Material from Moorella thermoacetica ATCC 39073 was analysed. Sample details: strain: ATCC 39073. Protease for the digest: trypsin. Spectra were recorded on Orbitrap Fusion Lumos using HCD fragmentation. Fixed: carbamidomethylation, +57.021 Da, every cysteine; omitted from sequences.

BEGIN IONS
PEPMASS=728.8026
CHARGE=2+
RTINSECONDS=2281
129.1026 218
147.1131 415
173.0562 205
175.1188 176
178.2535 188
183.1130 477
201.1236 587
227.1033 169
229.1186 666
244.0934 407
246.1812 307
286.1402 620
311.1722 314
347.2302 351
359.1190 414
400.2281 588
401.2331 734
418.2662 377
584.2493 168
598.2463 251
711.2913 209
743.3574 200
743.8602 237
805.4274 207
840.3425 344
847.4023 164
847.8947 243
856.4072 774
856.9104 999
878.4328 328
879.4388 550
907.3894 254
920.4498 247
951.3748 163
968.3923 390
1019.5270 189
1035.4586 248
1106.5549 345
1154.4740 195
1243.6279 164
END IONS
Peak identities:
ion	m/z
y1	175.1188
y5	711.2913
y6	840.3425
y7-NH3	951.3748
y7	968.3923
y8	1154.4740
Call: TGGSWQEDEEYR (prob. 90%)
Calculated monoisotopic mass: 1455.5903 Da
Precursor error: +0.3 ppm
Cleavages seen: 5 of 11
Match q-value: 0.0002
Source protein: Formylmethanofuran dehydrogenase, subunit E (Moth_1467, Q2RIG2)
Residues the ladder does not order: T1-S4, D8-Y11